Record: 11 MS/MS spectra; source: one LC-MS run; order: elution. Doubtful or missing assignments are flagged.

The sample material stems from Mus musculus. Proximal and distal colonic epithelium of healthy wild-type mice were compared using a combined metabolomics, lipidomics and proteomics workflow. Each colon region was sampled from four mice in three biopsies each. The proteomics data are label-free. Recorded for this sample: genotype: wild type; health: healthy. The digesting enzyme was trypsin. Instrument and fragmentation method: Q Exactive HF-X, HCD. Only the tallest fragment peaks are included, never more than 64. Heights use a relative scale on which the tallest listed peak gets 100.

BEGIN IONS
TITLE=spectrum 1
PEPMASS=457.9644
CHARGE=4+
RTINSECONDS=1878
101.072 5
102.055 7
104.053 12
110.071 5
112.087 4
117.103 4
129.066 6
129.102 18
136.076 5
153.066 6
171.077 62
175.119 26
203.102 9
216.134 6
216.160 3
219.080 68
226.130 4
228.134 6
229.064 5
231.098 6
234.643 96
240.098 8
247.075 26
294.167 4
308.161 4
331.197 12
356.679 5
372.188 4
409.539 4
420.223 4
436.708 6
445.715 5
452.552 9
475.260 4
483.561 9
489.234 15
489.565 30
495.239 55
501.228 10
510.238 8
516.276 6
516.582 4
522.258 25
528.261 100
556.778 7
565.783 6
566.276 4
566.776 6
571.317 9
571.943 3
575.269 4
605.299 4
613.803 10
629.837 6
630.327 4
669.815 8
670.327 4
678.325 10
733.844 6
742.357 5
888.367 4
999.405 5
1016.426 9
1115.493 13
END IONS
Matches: {"DMVQETQREEDHRR": 0.99}
Mass error: +0.2 ppm
Share of listed intensity explained: 59%
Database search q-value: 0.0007
Protein match: Mitotic interactor and substrate of PLK1 (Misp, Q9D279)
Residues: 324-337
Fragment matches:
m/z 101.072: Q immonium
m/z 102.055: E immonium
m/z 104.053: M immonium
m/z 110.071: H immonium
m/z 112.087: R-NH3 immonium
m/z 175.119: y1
m/z 203.102: internal ET-CO
m/z 219.080: a2
m/z 226.130: y3-NH3 2+
m/z 228.134: internal VQ
m/z 229.064: b2-H2O
m/z 231.098: internal ET
m/z 234.643: y3 2+
m/z 247.075: b2
m/z 294.167: internal HR
m/z 356.679: y5 2+
m/z 409.539: y9 3+
m/z 452.552: y10 3+
m/z 495.239: y11 3+
m/z 528.261: y12 3+
m/z 566.276: y4-NH3
m/z 571.943: y13 3+
m/z 613.803: y9 2+
m/z 669.815: y10-NH3 2+
m/z 678.325: y10 2+
m/z 733.844: y11-NH3 2+
m/z 742.357: y11 2+

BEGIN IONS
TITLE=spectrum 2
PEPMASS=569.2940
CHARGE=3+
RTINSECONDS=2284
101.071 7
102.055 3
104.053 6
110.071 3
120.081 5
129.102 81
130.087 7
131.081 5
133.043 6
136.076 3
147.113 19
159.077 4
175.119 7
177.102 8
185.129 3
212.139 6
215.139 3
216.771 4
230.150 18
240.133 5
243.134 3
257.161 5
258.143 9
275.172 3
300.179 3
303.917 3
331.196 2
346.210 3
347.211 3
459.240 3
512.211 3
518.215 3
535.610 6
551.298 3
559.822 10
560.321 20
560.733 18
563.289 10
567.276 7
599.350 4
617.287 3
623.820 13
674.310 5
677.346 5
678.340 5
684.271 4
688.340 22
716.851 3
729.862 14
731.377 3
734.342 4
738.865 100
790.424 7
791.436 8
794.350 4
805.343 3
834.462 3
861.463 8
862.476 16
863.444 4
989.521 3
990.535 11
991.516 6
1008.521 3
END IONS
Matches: {"TKTEISEMNRNINR": 0.90}
Mass error: +1.4 ppm
Share of listed intensity explained: 37%
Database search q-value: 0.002
Protein match: Keratin, type II cytoskeletal 8 (Krt8, P11679)
Residues: 309-322
Fragment matches:
m/z 102.055: E immonium
m/z 104.053: M immonium
m/z 175.119: y1
m/z 212.139: b2-H2O
m/z 230.150: b2
m/z 331.196: b3
m/z 459.240: y7 2+
m/z 535.610: y13 3+
m/z 563.289: prec-H2O 3+
m/z 567.276: y9 2+
m/z 623.820: y10 2+
m/z 688.340: y11 2+
m/z 729.862: y12-H2O 2+
m/z 738.865: y12 2+

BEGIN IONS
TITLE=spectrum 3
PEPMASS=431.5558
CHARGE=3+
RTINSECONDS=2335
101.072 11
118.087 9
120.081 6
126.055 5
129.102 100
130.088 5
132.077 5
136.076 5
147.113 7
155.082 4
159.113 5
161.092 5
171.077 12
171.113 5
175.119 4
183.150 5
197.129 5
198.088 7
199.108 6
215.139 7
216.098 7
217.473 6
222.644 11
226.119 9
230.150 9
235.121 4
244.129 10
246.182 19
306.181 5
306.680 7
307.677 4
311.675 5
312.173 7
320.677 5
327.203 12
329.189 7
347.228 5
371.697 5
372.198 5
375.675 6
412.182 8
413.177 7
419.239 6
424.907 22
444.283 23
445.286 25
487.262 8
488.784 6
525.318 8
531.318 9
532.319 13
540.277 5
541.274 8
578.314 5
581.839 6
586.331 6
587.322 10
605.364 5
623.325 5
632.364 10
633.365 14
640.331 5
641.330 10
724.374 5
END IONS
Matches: {"NC(cam)PHVVVGTPGR": 0.75}
Fragment matches:
m/z 175.119: y1
m/z 312.173: y3-NH3
m/z 329.189: y3
m/z 487.262: y5
m/z 586.331: y6

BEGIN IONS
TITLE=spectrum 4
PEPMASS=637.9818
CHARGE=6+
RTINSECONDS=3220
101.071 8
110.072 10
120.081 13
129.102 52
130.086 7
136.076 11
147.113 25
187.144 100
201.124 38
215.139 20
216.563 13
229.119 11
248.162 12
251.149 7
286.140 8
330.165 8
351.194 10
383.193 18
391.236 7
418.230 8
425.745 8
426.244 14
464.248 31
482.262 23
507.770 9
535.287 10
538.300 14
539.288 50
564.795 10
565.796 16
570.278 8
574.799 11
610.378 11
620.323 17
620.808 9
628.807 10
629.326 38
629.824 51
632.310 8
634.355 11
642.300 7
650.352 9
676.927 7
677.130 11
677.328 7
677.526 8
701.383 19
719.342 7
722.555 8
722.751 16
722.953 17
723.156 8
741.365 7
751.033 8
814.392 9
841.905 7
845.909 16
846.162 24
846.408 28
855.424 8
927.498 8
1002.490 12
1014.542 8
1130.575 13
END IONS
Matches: {"TIDLGAAAHYTGDKASPDQNASTHTPQSSAKPSVPSSK": 0.60}
Fragment matches:
m/z 101.071: Q immonium
m/z 110.072: H immonium
m/z 129.102: y1-H2O
m/z 130.086: y1-NH3
m/z 136.076: Y immonium
m/z 147.113: y1
m/z 187.144: a2
m/z 215.139: b2
m/z 286.140: internal DLG
m/z 330.165: b3
m/z 351.194: y7 2+
m/z 418.230: y4
m/z 482.262: b5-H2O
m/z 650.352: y13 2+
m/z 701.383: y7
m/z 751.033: y22 3+
m/z 846.408: y25 3+
Likely co-fragmented peptide: FNGSHVVGSPFK/2 at m/z 638.33, with y3 391.236, y5 535.287, y6 634.355, b6 642.300, b7 741.365, y10 1014.542

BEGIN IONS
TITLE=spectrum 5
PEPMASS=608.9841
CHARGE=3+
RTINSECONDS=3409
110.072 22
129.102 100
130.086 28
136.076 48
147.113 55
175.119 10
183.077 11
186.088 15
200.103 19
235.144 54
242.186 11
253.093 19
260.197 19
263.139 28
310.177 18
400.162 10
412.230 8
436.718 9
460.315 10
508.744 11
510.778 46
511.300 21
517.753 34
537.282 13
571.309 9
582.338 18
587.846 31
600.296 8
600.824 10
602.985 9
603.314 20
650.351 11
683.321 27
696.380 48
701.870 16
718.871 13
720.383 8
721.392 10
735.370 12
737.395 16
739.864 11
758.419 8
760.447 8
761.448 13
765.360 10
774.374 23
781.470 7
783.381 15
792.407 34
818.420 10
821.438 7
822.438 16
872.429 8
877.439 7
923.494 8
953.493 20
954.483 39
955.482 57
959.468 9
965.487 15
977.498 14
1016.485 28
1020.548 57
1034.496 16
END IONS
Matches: {"RAPSVANIGSHC(cam)DLSLK": 0.99}
Mass error: -0.4 ppm
Share of listed intensity explained: 40%
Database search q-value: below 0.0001
Protein match: Filamin-A (Flna, Q8BTM8)
Residues: 2149-2165
Fragment matches:
m/z 110.072: H immonium
m/z 129.102: y1-H2O
m/z 130.086: y1-NH3
m/z 147.113: y1
m/z 242.186: y2-H2O
m/z 260.197: y2
m/z 412.230: b4
m/z 436.718: y7 2+
m/z 460.315: y4
m/z 508.744: y9 2+
m/z 511.300: b5
m/z 537.282: b11-NH3 2+
m/z 582.338: b6
m/z 602.985: prec-H2O 3+
m/z 603.314: prec-NH3 3+
m/z 683.321: b13 2+
m/z 696.380: b7
m/z 735.370: y6
m/z 739.864: b14 2+
m/z 774.374: b15-H2O 2+
m/z 783.381: b15 2+
m/z 872.429: y7
m/z 959.468: y8
m/z 1016.485: y9

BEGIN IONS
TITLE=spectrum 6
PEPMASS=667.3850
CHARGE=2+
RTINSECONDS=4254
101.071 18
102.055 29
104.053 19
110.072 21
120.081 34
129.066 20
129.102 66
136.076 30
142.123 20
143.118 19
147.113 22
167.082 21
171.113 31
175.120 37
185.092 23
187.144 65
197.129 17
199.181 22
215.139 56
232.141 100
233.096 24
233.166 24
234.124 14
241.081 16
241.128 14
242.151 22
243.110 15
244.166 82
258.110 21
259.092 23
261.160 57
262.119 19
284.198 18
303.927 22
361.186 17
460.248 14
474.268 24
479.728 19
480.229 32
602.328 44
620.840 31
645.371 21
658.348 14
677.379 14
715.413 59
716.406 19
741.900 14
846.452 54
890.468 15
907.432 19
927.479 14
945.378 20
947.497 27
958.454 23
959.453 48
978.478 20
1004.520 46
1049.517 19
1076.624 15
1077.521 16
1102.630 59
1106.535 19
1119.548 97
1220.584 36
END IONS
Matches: {"TRVFAVVITDGR": 0.90}
Mass error: +3.0 ppm
Share of listed intensity explained: 14%
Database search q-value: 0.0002
Protein match: Collagen alpha-2(VI) chain (Col6a2, Q02788)
Residues: 738-749
Fragment matches:
m/z 120.081: F immonium
m/z 175.120: y1
m/z 232.141: y2
m/z 241.128: b2-NH3
m/z 1076.624: y10
m/z 1102.630: b10

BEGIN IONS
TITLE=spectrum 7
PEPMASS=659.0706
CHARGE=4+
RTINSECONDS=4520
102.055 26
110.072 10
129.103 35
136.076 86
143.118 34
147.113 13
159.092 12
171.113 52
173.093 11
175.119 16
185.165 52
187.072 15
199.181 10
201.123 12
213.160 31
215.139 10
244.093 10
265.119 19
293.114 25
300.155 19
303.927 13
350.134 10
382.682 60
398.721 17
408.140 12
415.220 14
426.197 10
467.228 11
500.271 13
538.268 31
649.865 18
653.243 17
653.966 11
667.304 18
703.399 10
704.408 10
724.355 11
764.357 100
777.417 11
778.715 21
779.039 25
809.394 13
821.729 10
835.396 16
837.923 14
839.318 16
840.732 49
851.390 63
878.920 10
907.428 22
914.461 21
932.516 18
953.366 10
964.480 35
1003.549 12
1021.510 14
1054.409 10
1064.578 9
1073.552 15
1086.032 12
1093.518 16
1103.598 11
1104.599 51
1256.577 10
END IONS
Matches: {"LGEYEDVSKVEKYEISPEAYER": 0.99}
Mass error: -0.4 ppm
Share of listed intensity explained: 60%
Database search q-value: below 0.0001
Protein match: Tubulin-folding cofactor B (Tbcb, Q9D1E6)
Residues: 95-116
Fragment matches:
m/z 102.055: E immonium
m/z 136.076: Y immonium
m/z 143.118: a2
m/z 171.113: b2
m/z 175.119: y1
m/z 187.072: internal GE
m/z 201.123: internal IS
m/z 265.119: internal EY-CO
m/z 293.114: internal EY
m/z 300.155: b3
m/z 350.134: internal GEY
m/z 382.682: y6 2+
m/z 408.140: internal YED
m/z 426.197: y7 2+
m/z 467.228: y3
m/z 538.268: y4
m/z 667.304: y5
m/z 724.355: y18 3+
m/z 764.357: y6
m/z 778.715: y19 3+
m/z 821.729: y20 3+
m/z 835.396: b14 2+
m/z 840.732: y21 3+
m/z 851.390: y7
m/z 914.461: y15 2+
m/z 964.480: y8
m/z 1021.510: y17 2+
m/z 1086.032: y18 2+
m/z 1093.518: y9
m/z 1256.577: y10

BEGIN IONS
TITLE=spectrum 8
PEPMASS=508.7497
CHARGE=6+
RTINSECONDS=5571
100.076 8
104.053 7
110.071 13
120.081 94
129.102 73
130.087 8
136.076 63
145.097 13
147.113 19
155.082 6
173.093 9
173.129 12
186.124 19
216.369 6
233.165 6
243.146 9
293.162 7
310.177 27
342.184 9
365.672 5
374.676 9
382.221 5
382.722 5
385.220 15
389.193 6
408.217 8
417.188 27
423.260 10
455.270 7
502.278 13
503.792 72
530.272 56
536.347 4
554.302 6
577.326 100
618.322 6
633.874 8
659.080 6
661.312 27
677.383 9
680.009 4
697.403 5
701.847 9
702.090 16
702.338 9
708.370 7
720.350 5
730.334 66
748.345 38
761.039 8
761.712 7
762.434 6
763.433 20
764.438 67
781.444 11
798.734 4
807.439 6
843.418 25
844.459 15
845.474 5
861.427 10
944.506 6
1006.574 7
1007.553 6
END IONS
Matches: {"ATAGDTHLGGEDFDNRLVSHFVEEFKR": 0.90}
Mass error: +0.4 ppm
Share of listed intensity explained: 14%
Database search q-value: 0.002
Fragment matches:
m/z 110.071: H immonium
m/z 120.081: F immonium
m/z 145.097: a2
m/z 155.082: b2-H2O
m/z 173.093: b2
m/z 554.302: y13 3+
m/z 680.009: y16 3+
m/z 708.370: y5
m/z 761.039: y19 3+
m/z 798.734: y20 3+
m/z 807.439: y6
Likely co-fragmented peptide: EPAHLMSLFGGKPMIIYK/4 at m/z 508.78, with y1 147.113, y2 310.177, y3 423.260, y4 536.347, y6 764.438, y9 1006.574

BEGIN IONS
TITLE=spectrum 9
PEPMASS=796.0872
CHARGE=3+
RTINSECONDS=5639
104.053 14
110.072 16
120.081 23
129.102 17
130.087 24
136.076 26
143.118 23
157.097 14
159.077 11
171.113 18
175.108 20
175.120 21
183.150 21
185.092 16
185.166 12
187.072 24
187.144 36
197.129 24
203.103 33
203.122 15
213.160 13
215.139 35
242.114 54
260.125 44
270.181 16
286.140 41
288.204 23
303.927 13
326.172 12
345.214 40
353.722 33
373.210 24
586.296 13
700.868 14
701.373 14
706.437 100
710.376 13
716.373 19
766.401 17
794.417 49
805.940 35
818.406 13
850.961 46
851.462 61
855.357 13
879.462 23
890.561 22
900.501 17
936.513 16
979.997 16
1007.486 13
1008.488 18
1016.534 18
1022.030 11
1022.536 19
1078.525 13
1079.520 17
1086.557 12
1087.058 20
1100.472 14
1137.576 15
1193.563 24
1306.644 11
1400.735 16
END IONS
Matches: {"ITEGDAVIGVASSGLHSNGFSLVR": 0.90}
Mass error: +4.6 ppm
Share of listed intensity explained: 35%
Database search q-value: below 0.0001
Protein match: Trifunctional purine biosynthetic protein adenosine-3 (Gart, Q64737)
Residues: 605-628
Fragment matches:
m/z 110.072: H immonium
m/z 120.081: F immonium
m/z 175.120: y1
m/z 187.144: a2
m/z 197.129: b2-H2O
m/z 215.139: b2
m/z 270.181: internal VIG
m/z 286.140: internal DAV
m/z 326.172: b3-H2O
m/z 716.373: y14 2+
m/z 794.417: y16 2+
m/z 850.961: y17 2+
m/z 851.462: y17 2+ M+1
m/z 879.462: y8
m/z 900.501: y18 2+
m/z 1016.534: y9
m/z 1022.030: y21 2+
m/z 1022.536: y21 2+ M+1
m/z 1086.557: y22 2+
m/z 1087.058: y22 2+ M+1

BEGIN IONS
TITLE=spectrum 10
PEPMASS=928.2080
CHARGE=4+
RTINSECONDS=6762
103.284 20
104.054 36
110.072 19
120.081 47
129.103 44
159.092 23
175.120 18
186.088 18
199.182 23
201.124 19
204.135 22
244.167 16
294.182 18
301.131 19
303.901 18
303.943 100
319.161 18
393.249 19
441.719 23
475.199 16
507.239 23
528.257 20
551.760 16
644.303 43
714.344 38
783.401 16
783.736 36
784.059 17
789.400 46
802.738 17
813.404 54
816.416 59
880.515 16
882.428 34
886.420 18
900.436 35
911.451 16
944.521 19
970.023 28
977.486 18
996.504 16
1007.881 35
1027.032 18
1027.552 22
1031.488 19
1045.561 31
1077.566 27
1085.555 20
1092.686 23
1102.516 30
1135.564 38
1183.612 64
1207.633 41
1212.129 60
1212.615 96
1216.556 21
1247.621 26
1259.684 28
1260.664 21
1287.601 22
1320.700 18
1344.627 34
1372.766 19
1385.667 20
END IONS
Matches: {"HYGIGWVSMANAGPDTNGSQFFITLTKPTWLDGK": 0.99}
Mass error: -0.2 ppm
Share of listed intensity explained: 60%
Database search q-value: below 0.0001
Protein match: Peptidyl-prolyl cis-trans isomerase C (Ppic, P30412)
Residues: 126-159
Fragment matches:
m/z 104.054: M immonium
m/z 110.072: H immonium
m/z 120.081: F immonium
m/z 129.103: y1-H2O
m/z 159.092: W immonium
m/z 186.088: internal AN
m/z 204.135: y2
m/z 301.131: b2
m/z 319.161: y3
m/z 441.719: b8-H2O 2+
m/z 507.239: b9-H2O 2+
m/z 528.257: b5
m/z 551.760: b10 2+
m/z 644.303: b12 2+
m/z 714.344: b6
m/z 789.400: y21 3+
m/z 813.404: b7
m/z 816.416: y7
m/z 882.428: b8-H2O
m/z 900.436: b8
m/z 944.521: y8
m/z 970.023: y17 2+
m/z 1027.032: y18 2+
m/z 1027.552: y9-H2O
m/z 1031.488: b9
m/z 1045.561: y9
m/z 1077.566: y19 2+
m/z 1102.516: b10
m/z 1183.612: y21 2+
m/z 1212.129: y22 2+
m/z 1216.556: b11
m/z 1247.621: y23 2+
m/z 1259.684: y11
m/z 1287.601: b12
m/z 1344.627: b13
m/z 1372.766: y12

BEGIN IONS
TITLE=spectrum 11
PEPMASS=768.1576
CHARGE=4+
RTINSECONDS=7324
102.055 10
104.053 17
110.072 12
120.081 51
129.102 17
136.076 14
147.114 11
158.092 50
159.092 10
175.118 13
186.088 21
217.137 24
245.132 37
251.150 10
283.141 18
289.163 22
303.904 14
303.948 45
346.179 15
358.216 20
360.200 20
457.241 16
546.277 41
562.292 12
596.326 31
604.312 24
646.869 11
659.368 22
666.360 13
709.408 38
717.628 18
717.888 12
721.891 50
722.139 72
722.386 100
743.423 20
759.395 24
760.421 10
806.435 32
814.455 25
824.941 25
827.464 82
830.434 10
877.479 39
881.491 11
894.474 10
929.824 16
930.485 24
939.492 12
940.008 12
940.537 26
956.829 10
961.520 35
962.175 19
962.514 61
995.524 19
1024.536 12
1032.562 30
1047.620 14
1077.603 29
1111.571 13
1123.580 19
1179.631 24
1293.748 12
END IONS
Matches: {"NAPPSFAVAVTHEAISQLLQTDLSEFKR": 0.90}
Mass error: +2.7 ppm
Share of listed intensity explained: 38%
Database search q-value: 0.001
Protein match: Protein phosphatase 1F (Ppm1f, Q8CGA0)
Residues: 69-96
Fragment matches:
m/z 102.055: E immonium
m/z 110.072: H immonium
m/z 120.081: F immonium
m/z 158.092: a2
m/z 175.118: y1
m/z 186.088: b2
m/z 283.141: b3
m/z 562.292: y9 2+
m/z 666.360: y5
m/z 721.891: y26 4+
m/z 722.139: y26 4+ M+1
m/z 722.386: y26 4+ M+2
m/z 894.474: y7
m/z 929.824: y25 3+
m/z 930.485: y16-H2O 2+
m/z 939.492: y16 2+
m/z 962.175: y26 3+
m/z 962.514: y26 3+ M+1
m/z 995.524: y8
m/z 1123.580: y9
Likely co-fragmented peptide: DRLSASSLTMESFAFLWAGGR/3 at m/z 768.05, with y3 289.163, y4 360.200, y5 546.277, y6 659.368, y7 806.435, b8 830.434, y9 1024.536, y10 1111.571